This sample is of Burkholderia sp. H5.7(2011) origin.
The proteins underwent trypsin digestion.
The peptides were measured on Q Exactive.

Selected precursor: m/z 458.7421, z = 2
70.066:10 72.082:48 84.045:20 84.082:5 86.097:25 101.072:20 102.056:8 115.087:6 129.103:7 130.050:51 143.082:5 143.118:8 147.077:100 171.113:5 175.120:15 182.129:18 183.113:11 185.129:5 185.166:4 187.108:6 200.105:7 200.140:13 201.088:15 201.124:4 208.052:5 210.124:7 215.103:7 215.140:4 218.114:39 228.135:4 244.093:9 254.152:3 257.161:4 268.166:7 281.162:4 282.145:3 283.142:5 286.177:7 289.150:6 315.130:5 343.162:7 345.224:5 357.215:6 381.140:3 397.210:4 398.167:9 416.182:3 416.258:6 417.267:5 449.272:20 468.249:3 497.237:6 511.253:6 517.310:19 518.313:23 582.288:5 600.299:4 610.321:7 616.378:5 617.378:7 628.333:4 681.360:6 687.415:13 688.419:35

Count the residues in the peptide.
9 residues in total.

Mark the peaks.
{"72.082": "immonium V", "84.045": "immonium Q-NH3", "86.097": "immonium L/I", "101.072": "immonium Q", "115.087": "int AA-CO", "130.050": "y1-NH3", "143.082": "int AA", "147.077": "y1", "185.129": "int LA", "187.108": "a2", "200.105": "y2-H2O", "201.088": "y2-NH3", "215.103": "b2", "215.140": "int TL", "218.114": "y2", "244.093": "int DQ", "268.166": "int ATL-H2O", "286.177": "int ATL", "289.150": "y3", "315.130": "int DQA", "343.162": "b3", "357.215": "int ATLA", "416.182": "int DQAT", "497.237": "b5-H2O", "610.321": "b6-H2O", "628.333": "b6", "681.360": "b7-H2O"}

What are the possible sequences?
VDQATLAAQ
Estimated confidence: very strong
Another precursor seems to contribute: QVAVTAGLR (2+, m/z 457.77): y1 175.120, b2 228.135, y3 345.224, y5 517.310, y6 616.378, y7 687.415